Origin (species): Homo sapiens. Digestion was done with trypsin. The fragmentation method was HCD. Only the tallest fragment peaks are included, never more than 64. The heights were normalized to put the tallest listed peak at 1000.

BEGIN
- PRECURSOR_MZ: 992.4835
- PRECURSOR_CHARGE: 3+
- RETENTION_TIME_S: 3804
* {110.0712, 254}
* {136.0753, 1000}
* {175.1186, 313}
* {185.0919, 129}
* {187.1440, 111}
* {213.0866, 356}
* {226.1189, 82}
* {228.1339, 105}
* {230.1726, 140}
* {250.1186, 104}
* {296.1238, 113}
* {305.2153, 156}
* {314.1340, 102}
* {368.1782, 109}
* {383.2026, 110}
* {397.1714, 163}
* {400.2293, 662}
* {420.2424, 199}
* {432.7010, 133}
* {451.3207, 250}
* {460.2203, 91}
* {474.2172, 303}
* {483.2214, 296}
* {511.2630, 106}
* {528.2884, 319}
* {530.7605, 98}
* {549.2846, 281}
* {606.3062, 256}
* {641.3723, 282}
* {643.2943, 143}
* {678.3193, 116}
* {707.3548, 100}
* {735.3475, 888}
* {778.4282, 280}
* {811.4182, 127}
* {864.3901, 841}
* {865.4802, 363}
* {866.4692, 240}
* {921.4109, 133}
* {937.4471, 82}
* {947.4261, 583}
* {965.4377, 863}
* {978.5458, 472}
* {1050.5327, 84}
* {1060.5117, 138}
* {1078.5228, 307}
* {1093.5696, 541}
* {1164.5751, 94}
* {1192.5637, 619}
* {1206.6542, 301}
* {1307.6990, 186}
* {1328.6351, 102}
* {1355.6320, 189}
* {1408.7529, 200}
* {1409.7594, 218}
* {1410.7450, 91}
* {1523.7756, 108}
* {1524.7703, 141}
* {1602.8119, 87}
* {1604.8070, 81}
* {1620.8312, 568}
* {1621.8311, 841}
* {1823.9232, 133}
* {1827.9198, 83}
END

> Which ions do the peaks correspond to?
175.1186 y1, 400.2293 y3, 528.2884 y4, 641.3723 y5, 778.4282 y6, 978.5458 y8, 1093.5696 y9, 1206.6542 y10, 1307.6990 y11, 1408.7529 y12, 1523.7756 y13, 1620.8312 y14, 420.2424 b1, 549.2846 b2, 606.3062 b3, 735.3475 b4, 864.3901 b5, 965.4377 b6, 1078.5228 b7, 1192.5637 b8, 1355.6320 b9, 383.2026 y3-NH3, 511.2630 y4-NH3, 1602.8119 y14-H2O, 947.4261 b6-H2O, 1060.5117 b7-H2O, 1328.6351 b21-NH3++, 707.3548 a4, 937.4471 a6, 1050.5327 a7, 1164.5751 a8, 185.0919 internal PD-CO, 213.0866 internal PD, 226.1189 internal QP, 228.1339 internal LN, 296.1238 internal PDT-H2O, 314.1340 internal PDT, 643.2943 internal PDTTID, 110.0712 immonium H, 136.0753 immonium Y, 305.2153 intact tag, 1409.7594 y12 isotope, 1524.7703 y13 isotope, 1621.8311 y14 isotope

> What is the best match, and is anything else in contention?
(tmtpro)-DEGEETLNYPDTTIDLSHLQPQR
Estimated probability: 90%

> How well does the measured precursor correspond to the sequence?
Computed m/z 992.4900, giving -6.5 ppm error.

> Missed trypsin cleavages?
Zero missed sites.

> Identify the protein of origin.
Ribosome quality control complex subunit NEMF (NEMF, O60524), residues 769 to 791.

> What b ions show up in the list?
b1, b2, b3, b4, b5, b6, b7, b8 and b9.